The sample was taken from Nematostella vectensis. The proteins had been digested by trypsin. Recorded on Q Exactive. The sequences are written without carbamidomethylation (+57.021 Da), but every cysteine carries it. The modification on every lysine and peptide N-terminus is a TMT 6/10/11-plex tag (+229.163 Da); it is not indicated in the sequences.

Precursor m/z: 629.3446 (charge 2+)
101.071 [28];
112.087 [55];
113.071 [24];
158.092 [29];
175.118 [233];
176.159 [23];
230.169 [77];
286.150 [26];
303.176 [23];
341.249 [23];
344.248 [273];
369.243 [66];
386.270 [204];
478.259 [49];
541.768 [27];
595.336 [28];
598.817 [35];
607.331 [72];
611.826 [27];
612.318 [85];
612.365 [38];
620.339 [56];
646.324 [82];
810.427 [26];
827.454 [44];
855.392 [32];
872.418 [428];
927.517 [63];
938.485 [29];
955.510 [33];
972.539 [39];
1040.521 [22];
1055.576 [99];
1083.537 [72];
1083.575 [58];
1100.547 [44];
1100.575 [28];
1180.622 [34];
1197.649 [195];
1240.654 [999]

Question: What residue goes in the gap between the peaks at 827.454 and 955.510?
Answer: Taking the difference yields 128.056, in agreement with glutamine (Q), residue mass 128.059.

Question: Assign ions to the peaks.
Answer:
175.12	y1 +R
303.18	y2 +Q
646.32	y5 +TNQ
872.42	y7 +PE
386.27	b1 +R
612.37	b3 +PE
827.45	b5 +TN
955.51	b6 +Q
478.26	b6^2+
1083.58	b7 +Q
158.09	y1-NH3
286.15	y2-NH3
855.39	y7-NH3
595.34	b3-NH3
810.43	b5-NH3
938.49	b6-NH3
927.52	a6
1055.58	a7
620.34	prec-H2O^2+
101.07	imm(Q)
112.09	imm(R-NH3)
230.17	whole tag

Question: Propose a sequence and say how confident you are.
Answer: {"RPETNQQR": 0.99}

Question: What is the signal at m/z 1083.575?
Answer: At m/z 1083.575: b7, corresponding to the first 7 residues (RPETNQQ), charge 1+.

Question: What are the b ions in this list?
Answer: b1, b3, b5, b6 and b7.

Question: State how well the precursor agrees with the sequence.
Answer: m/z (calc) = 629.3467; error = -3.3 ppm.